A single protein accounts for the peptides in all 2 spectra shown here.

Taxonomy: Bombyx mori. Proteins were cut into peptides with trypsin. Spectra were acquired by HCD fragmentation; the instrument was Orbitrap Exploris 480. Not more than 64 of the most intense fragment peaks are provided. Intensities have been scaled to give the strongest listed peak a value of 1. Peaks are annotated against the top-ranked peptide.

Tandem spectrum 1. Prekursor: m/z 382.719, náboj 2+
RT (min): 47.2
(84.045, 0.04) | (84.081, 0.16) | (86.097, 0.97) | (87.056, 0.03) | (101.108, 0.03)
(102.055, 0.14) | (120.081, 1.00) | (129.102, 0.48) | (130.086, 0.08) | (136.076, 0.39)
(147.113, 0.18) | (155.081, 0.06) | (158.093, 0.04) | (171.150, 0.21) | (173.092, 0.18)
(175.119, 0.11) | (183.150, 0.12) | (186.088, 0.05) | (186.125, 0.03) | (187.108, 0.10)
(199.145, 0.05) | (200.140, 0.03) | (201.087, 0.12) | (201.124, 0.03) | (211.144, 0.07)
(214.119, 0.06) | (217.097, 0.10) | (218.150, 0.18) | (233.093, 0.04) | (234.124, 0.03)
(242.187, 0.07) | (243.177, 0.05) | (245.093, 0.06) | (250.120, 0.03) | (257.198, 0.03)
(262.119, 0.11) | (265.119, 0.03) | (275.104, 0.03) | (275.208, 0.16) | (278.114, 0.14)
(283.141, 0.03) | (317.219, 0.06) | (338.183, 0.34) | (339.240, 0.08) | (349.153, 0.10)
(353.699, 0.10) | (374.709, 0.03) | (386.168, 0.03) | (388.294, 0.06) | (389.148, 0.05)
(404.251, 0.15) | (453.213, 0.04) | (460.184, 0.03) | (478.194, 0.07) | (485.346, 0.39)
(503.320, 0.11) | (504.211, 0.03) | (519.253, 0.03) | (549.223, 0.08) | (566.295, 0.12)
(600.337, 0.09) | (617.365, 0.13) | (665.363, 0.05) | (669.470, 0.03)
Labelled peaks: 147.113 = y_1+ +K; 218.150 = y_2+ +A; 317.219 = y_3+ +V; 404.251 = y_4+ +S; 503.320 = y_5+ +V; 617.365 = y_6+ +N; 262.119 = b_2+ +FN; 129.102 = y_1-H2O+; 130.086 = y_1-NH3+; 200.140 = y_2-H2O+; 201.124 = y_2-NH3+; 600.337 = y_6-NH3+; 245.093 = b_2-NH3+; 234.124 = a_2+; 84.081 = Imm-K-NH3; 87.056 = Imm-N; 101.108 = Imm-K; 120.081 = Imm-F
Call: FNVSVAK, 0.99
Likely co-fragmented peptide: AEYNAIPLKK (3+), giving 201.087 = b_2+; 275.208 = y_2+; 388.294 = y_3+; 478.194 = b_4+; 485.346 = y_4+; 669.470 = y_6+

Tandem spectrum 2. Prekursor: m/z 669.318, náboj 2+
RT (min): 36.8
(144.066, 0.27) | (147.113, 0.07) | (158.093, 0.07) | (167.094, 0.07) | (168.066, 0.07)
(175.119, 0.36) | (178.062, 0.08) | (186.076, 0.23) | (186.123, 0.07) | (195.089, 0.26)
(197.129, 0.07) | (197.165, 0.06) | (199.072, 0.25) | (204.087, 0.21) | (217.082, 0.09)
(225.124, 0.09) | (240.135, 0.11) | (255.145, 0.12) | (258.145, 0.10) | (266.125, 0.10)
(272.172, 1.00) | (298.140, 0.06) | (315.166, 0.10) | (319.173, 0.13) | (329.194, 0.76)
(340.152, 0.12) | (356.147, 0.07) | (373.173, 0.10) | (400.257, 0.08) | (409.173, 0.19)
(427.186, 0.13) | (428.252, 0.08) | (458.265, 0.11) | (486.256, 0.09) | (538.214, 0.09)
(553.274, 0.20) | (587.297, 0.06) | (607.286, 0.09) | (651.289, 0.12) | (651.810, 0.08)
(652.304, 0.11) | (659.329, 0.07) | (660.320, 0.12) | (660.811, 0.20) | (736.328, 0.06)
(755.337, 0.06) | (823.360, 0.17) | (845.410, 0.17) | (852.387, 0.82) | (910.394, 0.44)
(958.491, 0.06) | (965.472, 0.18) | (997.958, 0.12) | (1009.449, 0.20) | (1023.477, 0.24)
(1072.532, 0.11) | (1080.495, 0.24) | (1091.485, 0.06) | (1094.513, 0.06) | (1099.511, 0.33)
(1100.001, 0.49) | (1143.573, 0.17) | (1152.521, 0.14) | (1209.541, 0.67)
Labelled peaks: 175.119 = y_1+ +R; 553.274 = y_5+; 755.337 = y_7+ +SD; 852.387 = y_8+ +P; 965.472 = y_9+ +L; 1080.495 = y_10+ +D; 1209.541 = y_11+ +E; 258.145 = b_2+ +KE; 373.173 = b_3+ +D; 486.256 = b_4+ +L; 158.093 = y_1-NH3+; 240.135 = b_2-H2O+; 356.147 = b_3-NH3+; 458.265 = a_4+; 660.320 = parent-H2O++; 660.811 = parent-NH3++
Call: KEDLPSDYGGTR, 0.90
Likely co-fragmented peptide: GHANIWYSHPR (2+), giving 195.089 = b_2+; 266.125 = b_3+; 272.172 = y_2+; 659.329 = y_5+; 845.410 = y_6+; 958.491 = y_7+; 1072.532 = y_8+; 1143.573 = y_9+

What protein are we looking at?
CRAL-TRIO domain-containing protein (A0A8R2AJK6).

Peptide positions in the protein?
FNVSVAK (153-159), KEDLPSDYGGTR (220-231).

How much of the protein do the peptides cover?
covered=19; length=283 residues; coverage=7%